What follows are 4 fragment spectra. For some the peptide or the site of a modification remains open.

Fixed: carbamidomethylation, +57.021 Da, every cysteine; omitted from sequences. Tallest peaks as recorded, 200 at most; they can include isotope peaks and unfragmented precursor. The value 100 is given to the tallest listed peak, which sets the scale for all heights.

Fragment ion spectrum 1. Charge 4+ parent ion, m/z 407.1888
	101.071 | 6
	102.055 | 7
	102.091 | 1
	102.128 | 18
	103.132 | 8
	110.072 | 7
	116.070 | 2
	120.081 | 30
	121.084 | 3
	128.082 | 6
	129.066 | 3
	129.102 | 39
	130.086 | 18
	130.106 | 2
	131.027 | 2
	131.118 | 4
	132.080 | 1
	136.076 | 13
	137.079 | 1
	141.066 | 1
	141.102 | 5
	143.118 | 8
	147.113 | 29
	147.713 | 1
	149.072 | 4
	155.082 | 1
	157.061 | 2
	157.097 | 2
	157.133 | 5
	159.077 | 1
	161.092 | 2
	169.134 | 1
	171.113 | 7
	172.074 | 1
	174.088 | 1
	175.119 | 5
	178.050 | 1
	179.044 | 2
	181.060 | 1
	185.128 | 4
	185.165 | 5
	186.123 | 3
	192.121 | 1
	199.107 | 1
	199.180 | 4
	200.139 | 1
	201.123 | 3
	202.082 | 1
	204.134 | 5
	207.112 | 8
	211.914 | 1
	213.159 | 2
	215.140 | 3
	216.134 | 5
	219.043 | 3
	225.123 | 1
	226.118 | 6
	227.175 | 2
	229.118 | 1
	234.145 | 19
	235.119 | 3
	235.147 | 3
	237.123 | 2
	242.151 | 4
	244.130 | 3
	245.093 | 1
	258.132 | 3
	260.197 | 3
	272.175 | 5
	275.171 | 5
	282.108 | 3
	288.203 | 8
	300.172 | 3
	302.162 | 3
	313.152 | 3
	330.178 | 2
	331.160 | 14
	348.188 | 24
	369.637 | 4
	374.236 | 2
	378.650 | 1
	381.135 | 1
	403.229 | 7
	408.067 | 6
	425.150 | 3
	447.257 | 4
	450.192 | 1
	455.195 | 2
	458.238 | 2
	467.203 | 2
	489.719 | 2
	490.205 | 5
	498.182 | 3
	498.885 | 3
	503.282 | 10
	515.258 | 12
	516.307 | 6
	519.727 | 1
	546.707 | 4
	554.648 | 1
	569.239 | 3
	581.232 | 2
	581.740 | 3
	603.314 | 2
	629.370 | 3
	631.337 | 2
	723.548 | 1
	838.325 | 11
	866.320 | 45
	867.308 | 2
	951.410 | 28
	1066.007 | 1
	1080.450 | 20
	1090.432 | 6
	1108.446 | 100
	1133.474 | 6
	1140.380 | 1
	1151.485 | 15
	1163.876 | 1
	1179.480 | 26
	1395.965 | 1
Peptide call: LQEAEEQIEAVNSK and a calcium ion in place of two protons (+37.947 Da), position not fixed by the fragments
Assignment confidence: 0.90
Alternatives: none
Fragment annotation:
  147.113 y1+
  234.145 y2+
  348.188 y3+
  447.257 y4+
  242.151 b2+
  866.320 b7+
  1108.446 b9+
  1179.480 b10+
  129.102 y1-H2O+
  130.086 y1-NH3+
  216.134 y2-H2O+
  330.178 y3-H2O+
  331.160 y3-NH3+
  225.123 b2-NH3+
  1090.432 b9-H2O+
  838.325 a7+
  1080.450 a9+
  1151.485 a10+
  101.071 imm(Q)
  102.055 imm(E)
  130.106 y1-H2O+ isotope
  235.147 y2+ isotope

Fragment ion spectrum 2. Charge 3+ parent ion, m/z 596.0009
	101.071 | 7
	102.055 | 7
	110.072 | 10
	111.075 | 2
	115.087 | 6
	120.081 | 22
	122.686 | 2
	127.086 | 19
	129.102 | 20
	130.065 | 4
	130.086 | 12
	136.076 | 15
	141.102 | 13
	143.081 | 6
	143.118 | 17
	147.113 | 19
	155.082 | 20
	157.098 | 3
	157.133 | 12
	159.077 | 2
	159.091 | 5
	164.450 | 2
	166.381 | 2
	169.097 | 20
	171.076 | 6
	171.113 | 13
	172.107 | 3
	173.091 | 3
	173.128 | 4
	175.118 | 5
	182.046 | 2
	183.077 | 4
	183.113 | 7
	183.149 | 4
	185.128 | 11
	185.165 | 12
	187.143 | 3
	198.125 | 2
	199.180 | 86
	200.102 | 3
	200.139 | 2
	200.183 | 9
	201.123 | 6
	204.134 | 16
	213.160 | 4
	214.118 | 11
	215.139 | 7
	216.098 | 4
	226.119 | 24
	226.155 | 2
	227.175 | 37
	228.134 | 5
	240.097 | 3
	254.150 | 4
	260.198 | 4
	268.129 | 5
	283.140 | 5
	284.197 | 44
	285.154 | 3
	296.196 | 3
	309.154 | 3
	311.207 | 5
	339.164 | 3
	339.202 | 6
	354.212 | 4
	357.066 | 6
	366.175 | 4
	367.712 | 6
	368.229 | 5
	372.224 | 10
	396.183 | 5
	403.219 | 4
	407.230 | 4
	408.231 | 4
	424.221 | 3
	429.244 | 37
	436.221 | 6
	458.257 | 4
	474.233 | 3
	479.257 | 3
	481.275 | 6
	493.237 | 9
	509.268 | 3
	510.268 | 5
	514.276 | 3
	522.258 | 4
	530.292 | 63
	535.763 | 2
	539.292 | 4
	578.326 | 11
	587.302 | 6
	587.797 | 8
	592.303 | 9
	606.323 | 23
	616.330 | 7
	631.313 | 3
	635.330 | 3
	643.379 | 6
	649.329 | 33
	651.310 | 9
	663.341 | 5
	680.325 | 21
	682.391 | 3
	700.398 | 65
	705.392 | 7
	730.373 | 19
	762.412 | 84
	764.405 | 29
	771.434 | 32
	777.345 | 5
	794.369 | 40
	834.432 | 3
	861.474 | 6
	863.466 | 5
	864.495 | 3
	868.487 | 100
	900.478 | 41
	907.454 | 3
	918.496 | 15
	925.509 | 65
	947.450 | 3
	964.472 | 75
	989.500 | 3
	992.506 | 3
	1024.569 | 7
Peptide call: VGPP[+15.9949]GPAGIVGPAGLTGPAGK
Assignment confidence: 0.70
Alternatives: none
Fragment annotation:
  147.113 y1+
  204.134 y2+
  372.224 y4+
  429.244 y5+
  530.292 y6+
  643.379 y7+
  700.398 y8+
  771.434 y9+
  868.487 y10+
  925.509 y11+
  1024.569 y12+
  157.098 b2+
  254.150 b3+
  424.221 b5+
  592.303 b7+
  649.329 b8+
  762.412 b9+
  861.474 b10+
  918.496 b11+
  130.086 y1-NH3+
  354.212 y4-H2O+
  682.391 y8-H2O+
  631.313 b8-H2O+
  129.102 a2+
  226.155 a3+
  127.086 int. GP-CO
  141.102 int. PA-CO
  143.081 int. P[+15.9949]G-CO
  143.118 int. GI-CO
  155.082 int. GP
  159.077 int. TG
  169.097 int. PA
  171.076 int. P[+15.9949]G
  171.113 int. GI
  185.165 int. IV-CO
  187.143 int. LT-CO
  213.160 int. IV
  215.139 int. LT
  226.119 int. GPA
  268.129 int. GPP[+15.9949]
  283.140 int. GPAG
  339.164 int. P[+15.9949]GPA
  339.202 int. PAGI
  436.221 int. PP[+15.9949]GPA
  493.237 int. PP[+15.9949]GPAG
  509.268 int. P[+15.9949]GPAGI

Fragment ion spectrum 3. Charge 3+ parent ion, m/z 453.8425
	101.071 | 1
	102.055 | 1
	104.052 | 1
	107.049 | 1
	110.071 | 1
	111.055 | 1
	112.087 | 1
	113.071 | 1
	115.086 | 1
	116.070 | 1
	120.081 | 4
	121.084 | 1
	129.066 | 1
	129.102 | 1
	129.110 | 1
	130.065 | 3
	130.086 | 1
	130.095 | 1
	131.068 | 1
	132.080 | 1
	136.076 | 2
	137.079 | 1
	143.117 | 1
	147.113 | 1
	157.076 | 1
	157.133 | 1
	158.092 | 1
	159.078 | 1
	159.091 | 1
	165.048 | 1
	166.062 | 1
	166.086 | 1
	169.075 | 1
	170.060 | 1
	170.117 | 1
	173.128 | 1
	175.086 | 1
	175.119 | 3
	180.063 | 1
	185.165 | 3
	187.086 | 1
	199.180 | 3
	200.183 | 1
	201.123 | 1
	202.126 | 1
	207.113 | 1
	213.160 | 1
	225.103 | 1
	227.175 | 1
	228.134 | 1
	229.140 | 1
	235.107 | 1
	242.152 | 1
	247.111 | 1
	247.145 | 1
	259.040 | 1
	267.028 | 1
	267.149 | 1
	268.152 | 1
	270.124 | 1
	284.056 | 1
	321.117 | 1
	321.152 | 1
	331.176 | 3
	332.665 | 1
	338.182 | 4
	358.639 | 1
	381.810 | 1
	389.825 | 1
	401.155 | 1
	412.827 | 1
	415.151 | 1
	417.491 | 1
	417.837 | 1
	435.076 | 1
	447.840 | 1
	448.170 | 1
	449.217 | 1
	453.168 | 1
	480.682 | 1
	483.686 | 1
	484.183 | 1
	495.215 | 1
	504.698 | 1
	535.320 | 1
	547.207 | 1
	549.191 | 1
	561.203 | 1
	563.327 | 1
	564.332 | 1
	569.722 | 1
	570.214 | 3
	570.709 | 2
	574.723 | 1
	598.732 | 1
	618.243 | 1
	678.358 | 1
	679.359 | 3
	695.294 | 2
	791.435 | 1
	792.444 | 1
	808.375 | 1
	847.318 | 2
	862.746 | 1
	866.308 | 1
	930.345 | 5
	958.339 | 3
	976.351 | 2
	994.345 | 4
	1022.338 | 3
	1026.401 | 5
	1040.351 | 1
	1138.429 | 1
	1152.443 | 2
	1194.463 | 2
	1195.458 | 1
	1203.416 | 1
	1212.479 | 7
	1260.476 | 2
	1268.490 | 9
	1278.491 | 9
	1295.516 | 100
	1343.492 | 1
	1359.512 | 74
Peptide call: unknown

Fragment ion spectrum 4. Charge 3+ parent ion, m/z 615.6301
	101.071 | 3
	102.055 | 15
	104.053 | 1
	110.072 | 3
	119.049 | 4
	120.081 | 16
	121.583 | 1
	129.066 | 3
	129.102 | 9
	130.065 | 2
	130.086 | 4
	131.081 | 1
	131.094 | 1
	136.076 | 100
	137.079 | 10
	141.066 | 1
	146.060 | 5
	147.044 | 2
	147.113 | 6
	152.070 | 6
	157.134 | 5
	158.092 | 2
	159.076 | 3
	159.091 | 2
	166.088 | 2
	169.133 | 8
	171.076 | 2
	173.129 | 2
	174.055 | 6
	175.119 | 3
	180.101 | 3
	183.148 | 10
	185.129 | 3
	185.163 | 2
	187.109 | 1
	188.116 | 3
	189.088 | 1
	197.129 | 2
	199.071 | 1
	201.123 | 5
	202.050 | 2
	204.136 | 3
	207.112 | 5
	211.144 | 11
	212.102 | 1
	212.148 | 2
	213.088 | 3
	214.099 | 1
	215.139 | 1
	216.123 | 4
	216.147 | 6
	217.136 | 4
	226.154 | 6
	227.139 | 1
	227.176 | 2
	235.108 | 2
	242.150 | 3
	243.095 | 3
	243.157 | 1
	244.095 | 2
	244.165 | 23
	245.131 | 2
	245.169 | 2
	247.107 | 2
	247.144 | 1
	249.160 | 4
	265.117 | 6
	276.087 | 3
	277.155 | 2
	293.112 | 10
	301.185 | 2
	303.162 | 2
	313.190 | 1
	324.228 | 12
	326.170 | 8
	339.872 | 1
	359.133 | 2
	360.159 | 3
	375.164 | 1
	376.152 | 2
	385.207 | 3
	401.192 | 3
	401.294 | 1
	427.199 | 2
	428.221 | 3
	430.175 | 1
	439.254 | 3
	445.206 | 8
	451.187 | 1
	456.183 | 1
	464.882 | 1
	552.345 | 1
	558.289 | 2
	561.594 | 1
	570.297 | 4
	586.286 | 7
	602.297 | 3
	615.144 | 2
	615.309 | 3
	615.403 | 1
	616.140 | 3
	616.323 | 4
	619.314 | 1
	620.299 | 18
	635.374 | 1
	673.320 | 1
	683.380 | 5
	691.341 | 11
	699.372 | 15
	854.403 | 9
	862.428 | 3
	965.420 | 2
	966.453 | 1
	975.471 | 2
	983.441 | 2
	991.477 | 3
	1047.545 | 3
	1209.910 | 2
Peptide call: LMDP[+15.9949]LLYEYAGTW[+31.9898]PK
Assignment confidence: 0.70
Alternatives: LM[+15.9949]DPLLYEYAGTW[+31.9898]PK (0.20)
Fragment annotation, assuming the first:
  147.113 y1+
  244.165 y2+
  620.299 y5+
  691.341 y6+
  854.403 y7+
  983.441 y8+
  245.131 b2+
  360.159 b3+
  586.286 b5+
  699.372 b6+
  862.428 b7+
  991.477 b8+
  129.102 y1-H2O+
  130.086 y1-NH3+
  226.154 y2-H2O+
  227.139 y2-NH3+
  445.206 y3-NH3+
  602.297 y5-H2O+
  673.320 y6-H2O+
  965.420 y8-H2O+
  217.136 a2+
  558.289 a5+
  101.071 int. AG-CO
  129.066 int. AG
  131.081 int. GT-CO
  141.066 int. GT-H2O
  159.076 int. GT
  207.112 int. YA-CO
  227.176 int. LL
  235.108 int. YA
  249.160 int. LY-CO
  265.117 int. YE-CO
  277.155 int. LY
  293.112 int. YE
  102.055 imm(E)
  104.053 imm(M)
  136.076 imm(Y)
  159.091 imm(W)
  137.079 imm(Y) isotope
  245.169 y2+ isotope

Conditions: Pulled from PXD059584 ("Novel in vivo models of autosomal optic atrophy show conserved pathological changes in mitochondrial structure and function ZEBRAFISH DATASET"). Organism: Danio rerio. Digested with trypsin. Analysis was carried out on Q Exactive. Processing: isotope clusters collapsed and converted to charge 1; other peaks left as measured.